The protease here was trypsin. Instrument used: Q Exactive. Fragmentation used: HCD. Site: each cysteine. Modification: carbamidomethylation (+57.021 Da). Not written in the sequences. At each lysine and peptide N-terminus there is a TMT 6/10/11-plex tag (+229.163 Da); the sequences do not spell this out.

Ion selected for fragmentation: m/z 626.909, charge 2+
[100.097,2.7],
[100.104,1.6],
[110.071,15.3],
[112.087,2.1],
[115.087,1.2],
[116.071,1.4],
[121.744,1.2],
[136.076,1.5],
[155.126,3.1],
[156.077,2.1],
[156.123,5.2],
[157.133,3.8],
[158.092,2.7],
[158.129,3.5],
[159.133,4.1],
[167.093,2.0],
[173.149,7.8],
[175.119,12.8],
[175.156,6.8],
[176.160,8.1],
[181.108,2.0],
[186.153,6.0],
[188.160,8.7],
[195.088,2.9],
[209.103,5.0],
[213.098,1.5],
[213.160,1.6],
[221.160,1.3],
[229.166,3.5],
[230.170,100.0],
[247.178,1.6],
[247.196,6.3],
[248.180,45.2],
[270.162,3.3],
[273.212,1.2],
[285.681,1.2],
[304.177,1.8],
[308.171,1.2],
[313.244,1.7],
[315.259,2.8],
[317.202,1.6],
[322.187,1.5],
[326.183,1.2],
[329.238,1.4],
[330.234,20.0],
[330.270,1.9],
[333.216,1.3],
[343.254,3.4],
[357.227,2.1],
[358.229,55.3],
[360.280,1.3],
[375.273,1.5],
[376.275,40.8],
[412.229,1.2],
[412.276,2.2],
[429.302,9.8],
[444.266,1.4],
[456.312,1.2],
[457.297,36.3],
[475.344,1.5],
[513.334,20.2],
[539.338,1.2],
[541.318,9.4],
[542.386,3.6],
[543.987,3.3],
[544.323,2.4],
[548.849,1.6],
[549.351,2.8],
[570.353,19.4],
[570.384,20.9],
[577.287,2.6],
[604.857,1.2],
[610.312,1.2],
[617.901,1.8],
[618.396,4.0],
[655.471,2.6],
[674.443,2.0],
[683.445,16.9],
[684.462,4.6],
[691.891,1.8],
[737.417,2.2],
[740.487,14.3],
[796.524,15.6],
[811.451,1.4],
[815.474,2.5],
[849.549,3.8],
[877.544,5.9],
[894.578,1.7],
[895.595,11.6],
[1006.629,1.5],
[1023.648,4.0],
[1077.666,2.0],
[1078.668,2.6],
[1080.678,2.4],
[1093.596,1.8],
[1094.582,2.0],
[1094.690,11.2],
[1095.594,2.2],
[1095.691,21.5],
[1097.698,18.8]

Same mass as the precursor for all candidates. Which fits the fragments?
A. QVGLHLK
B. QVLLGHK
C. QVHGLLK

B, peptide QVLLGHK. Match counts for b and y ions: 6 for A, 11 for B and 7 for C.

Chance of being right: 0.98
Fragment assignments:
- imm. H, 110.071
- internal GH-CO, 167.093
- internal GH, 195.088
- internal VL, 213.160
- tag ion, 230.170
- internal LGH, 308.171
- a1, 330.234
- b1, 358.229
- y1, 376.275
- a2, 429.302
- b2, 457.297
- y2, 513.334
- a3, 542.386
- y3, 570.353
- b3, 570.384
- precursor-H2O++, 617.901
- precursor-NH3++, 618.396
- y4, 683.445
- b5, 740.487
- y5, 796.524
- a6, 849.549
- b6, 877.544
- y6, 895.595